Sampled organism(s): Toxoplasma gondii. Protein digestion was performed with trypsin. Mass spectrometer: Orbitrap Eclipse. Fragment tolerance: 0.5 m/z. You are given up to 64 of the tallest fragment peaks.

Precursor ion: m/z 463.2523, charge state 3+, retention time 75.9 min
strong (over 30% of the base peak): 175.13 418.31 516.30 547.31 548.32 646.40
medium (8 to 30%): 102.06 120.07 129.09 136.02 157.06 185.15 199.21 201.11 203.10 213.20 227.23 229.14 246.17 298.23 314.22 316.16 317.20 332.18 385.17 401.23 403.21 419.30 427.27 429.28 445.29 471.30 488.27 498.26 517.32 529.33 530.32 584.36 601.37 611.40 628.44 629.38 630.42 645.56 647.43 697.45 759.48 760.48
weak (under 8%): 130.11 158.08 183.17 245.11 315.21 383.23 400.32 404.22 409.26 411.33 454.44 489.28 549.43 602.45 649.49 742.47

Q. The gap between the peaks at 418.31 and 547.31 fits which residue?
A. Observed 129.00, residue mass 129.04, matched to glutamate (E).

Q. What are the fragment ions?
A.
175.13: y1
203.10: b2
229.14: y2-17
246.17: y2
317.20: y3
332.18: b3
385.17: b4-18
400.32: y4-18
401.23: y4-17
403.21: b4
404.22: b4 iso1
418.31: y4
419.30: y4 iso1
488.27: a5
498.26: b5-18
516.30: b5
517.32: b5 iso1
547.31: y5
548.32: y5 iso1
629.38: b6
630.42: b6 iso1
646.40: y6
647.43: y6 iso1
742.47: b7
759.48: y7
760.48: y7 iso1

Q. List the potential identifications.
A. SDEALLLVETAAR
Assignment confidence: 99%

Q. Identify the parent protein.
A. CLU central domain-containing protein (TGME49_298010, S8FEI7), residues 1753 to 1765.

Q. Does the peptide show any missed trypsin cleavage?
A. None present.

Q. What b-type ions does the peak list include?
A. b2, b3, b4, b5, b6 and b7.

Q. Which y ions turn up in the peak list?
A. y1, y2, y3, y4, y5, y6 and y7.